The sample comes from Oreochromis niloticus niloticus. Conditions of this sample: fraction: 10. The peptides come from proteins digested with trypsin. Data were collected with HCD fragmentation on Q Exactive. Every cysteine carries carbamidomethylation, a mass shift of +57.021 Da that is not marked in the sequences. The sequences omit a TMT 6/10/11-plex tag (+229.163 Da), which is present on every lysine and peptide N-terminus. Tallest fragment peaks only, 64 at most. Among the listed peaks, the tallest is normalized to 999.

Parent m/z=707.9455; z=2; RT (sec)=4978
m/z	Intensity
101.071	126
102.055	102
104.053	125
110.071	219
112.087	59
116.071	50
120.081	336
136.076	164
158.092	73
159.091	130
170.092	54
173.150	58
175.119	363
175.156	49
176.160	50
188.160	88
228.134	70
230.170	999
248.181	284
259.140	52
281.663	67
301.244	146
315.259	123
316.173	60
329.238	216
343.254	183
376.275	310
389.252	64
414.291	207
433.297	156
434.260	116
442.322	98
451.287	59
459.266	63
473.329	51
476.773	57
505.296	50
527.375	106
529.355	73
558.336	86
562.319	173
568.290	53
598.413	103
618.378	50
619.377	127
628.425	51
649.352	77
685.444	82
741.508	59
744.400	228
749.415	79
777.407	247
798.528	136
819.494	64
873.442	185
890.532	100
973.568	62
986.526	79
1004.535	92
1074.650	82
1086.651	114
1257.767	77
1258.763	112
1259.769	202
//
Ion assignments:
  175.119 y1
  389.252 y3
  973.568 y9
  1086.651 y10
  329.238 b1
  442.322 b2
  529.355 b3
  628.425 b4
  741.508 b5
  798.528 b6
  158.092 y1-NH3
  259.140 y2-NH3
  301.244 a1
  102.055 Imm-E
  112.087 Imm-R-NH3
  230.170 whole tag
Candidate sequences:
  VLSVLGVELTR, 0.99
Modifications: only the fixed ones
Precursor error: +0.5 ppm
Share of listed intensity explained: 32%
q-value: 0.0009
Protein match: Cholesteryl ester transfer protein (CETP, A0A669E7A5)
Taxon: Oreochromis niloticus
Precursor neutral mass: 1413.876 Da